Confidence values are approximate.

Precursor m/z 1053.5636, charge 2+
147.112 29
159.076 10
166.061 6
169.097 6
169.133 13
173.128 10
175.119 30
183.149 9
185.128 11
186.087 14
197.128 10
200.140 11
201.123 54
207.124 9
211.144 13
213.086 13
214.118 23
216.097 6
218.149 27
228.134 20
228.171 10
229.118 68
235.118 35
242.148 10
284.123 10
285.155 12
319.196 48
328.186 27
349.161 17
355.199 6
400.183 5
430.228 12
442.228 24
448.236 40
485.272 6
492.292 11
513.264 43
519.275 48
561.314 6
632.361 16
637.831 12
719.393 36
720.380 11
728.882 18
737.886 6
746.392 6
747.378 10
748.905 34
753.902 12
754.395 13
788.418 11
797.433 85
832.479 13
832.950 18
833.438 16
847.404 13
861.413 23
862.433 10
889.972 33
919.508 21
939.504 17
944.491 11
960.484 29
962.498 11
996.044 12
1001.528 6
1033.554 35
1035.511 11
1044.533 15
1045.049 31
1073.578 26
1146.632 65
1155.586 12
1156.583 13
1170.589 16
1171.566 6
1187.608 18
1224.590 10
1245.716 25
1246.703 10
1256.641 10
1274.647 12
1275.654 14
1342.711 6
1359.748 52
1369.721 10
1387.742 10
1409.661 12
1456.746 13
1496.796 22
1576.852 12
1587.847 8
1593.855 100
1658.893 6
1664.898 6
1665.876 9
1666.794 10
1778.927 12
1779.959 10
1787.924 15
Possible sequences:
1) DIVNAPHNVLNSLSLAETAK (prob. 99%)
PTMs: none; Monoisotopic mass: 2105.1117 Da; Error: +0.5 ppm; Observed mass: 2105.113 Da; Residues whose order the peaks leave open: none
Explained peaks: {"147.112": "y1", "169.097": "internal AP", "185.128": "internal LA", "186.087": "internal NA", "200.140": "y2-H2O", "201.123": "a2", "207.124": "internal PH-CO", "214.118": "internal VN", "218.149": "y2", "228.134": "internal LN", "229.118": "b2", "235.118": "internal PH", "285.155": "internal VNA", "319.196": "y3", "328.186": "b3", "349.161": "internal PHN", "430.228": "y4-H2O", "442.228": "b4", "448.236": "y4", "485.272": "a5", "513.264": "b5", "519.275": "y5", "561.314": "internal PHNVL", "632.361": "y6", "637.831": "b12^2", "719.393": "y7", "728.882": "b14-H2O^2", "737.886": "b14^2", "747.378": "b7", "748.905": "y14^2", "788.418": "y15-H2O^2", "797.433": "y15^2", "832.479": "y8", "832.950": "y16^2", "861.413": "b8", "889.972": "y17^2", "919.508": "y9", "939.504": "y18^2", "960.484": "b9", "996.044": "y19^2", "1033.554": "y10", "1045.049": "p-NH3^2", "1073.578": "b10", "1146.632": "y11", "1170.589": "b11-NH3", "1187.608": "b11", "1245.716": "y12", "1256.641": "b12-H2O", "1274.647": "b12", "1275.654": "b12+i", "1342.711": "y13-NH3", "1359.748": "y13", "1369.721": "b13-H2O", "1387.742": "b13", "1456.746": "b14-H2O", "1496.796": "y14", "1587.847": "b15", "1593.855": "y15", "1658.893": "b16", "1664.898": "y16", "1778.927": "y17", "1787.924": "b17"}

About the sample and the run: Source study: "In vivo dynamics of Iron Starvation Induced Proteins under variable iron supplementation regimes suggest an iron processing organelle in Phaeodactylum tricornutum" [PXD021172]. Sample source (organism): Phaeodactylum tricornutum. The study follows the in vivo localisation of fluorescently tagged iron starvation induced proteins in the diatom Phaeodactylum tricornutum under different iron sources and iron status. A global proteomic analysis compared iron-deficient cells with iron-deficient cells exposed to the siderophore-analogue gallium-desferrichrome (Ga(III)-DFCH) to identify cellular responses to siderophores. Sample details: material: cells. The protein sample was treated with trypsin for digestion. MS instrument: Q Exactive Plus.